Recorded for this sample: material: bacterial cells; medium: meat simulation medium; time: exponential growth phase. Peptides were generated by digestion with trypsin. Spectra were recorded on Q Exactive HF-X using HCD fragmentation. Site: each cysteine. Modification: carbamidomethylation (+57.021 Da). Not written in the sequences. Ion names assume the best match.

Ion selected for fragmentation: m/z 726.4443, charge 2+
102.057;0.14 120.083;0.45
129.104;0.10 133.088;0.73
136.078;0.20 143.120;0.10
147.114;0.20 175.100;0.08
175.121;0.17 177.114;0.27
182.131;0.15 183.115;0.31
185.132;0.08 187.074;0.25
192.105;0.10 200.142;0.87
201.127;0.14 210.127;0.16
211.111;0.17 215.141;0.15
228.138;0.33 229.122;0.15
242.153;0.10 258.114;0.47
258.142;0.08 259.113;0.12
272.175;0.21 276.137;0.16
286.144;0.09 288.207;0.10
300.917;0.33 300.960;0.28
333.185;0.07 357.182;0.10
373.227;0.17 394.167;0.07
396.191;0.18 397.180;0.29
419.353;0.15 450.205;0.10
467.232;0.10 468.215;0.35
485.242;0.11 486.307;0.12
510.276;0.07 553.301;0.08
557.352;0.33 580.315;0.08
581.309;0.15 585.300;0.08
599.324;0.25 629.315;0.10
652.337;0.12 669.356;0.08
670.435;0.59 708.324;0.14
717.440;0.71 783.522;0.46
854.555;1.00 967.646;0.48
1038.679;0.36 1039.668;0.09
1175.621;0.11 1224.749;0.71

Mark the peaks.
- 102.057: imm. E
- 175.121: y1
- 185.132: int AI
- 187.074: int GE
- 200.142: a2
- 210.127: b2-H2O
- 211.111: b2-NH3
- 215.141: int LT
- 228.138: b2
- 258.114: int GEA
- 272.175: y2
- 286.144: int VGE
- 357.182: int VGEA
- 373.227: y3
- 396.191: b4-H2O
- 397.180: b4-NH3
- 467.232: b5-H2O
- 468.215: b5-NH3
- 485.242: b5
- 486.307: y4
- 557.352: y5
- 580.315: b6-H2O
- 581.309: b6-NH3
- 652.337: b7-NH3
- 669.356: b7
- 670.435: y6
- 717.440: precursor-H2O^2
- 783.522: y7
- 854.555: y8
- 967.646: y9
- 1038.679: y10
- 1224.749: y12

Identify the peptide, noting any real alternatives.
QVGEAIAILALTPR, very high